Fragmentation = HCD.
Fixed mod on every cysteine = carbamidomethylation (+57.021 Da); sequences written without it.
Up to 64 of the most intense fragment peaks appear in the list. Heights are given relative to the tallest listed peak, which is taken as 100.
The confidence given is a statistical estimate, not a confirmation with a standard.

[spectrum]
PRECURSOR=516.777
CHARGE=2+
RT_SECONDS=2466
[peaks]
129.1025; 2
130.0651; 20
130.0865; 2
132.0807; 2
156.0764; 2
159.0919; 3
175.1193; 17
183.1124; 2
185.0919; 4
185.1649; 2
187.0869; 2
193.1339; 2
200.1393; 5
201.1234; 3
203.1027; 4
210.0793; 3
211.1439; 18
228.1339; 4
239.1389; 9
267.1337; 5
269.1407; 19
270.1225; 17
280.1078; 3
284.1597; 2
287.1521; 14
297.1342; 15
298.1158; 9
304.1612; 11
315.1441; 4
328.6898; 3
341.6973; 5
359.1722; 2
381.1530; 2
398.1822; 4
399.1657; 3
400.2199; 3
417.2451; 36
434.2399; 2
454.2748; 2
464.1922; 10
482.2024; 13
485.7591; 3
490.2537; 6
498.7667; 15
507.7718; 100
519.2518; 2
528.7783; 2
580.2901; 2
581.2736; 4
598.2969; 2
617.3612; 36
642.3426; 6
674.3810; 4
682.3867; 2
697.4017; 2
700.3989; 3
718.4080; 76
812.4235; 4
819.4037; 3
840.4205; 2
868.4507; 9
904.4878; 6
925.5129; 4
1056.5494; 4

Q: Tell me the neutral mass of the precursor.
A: 1031.539 Da, obtained as 2 × (m/z − 1.00728).

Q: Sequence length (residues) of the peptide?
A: It contains 8 residues.

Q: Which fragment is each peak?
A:
* 175.1193 = y1 +R
* 304.1612 = y2 +E
* 417.2451 = y3 +I
* 617.3612 = y5 +TV
* 718.4080 = y6 +T
* 904.4878 = y7 +W
* 315.1441 = b2 +QW
* 400.2199 = y3-NH3
* 700.3989 = y6-H2O
* 297.1342 = b2-H2O
* 298.1158 = b2-NH3
* 398.1822 = b3-H2O
* 399.1657 = b3-NH3
* 598.2969 = b5-H2O
* 840.4205 = b7-H2O
* 287.1521 = a2
* 507.7718 = precursor-H2O^2
* 183.1124 = internal TV-H2O
* 185.0919 = internal TT-H2O
* 201.1234 = internal TV
* 203.1027 = internal TT
* 159.0919 = imm W

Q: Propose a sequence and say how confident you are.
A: QWTTVIER, 99%

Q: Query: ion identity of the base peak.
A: The ion observed at m/z 507.7718 is precursor-H2O^2. It represents the whole peptide after loss of water.

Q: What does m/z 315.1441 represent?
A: That's b2 at m/z 315.1441, in other words the first 2 residues (QW), charge 1+.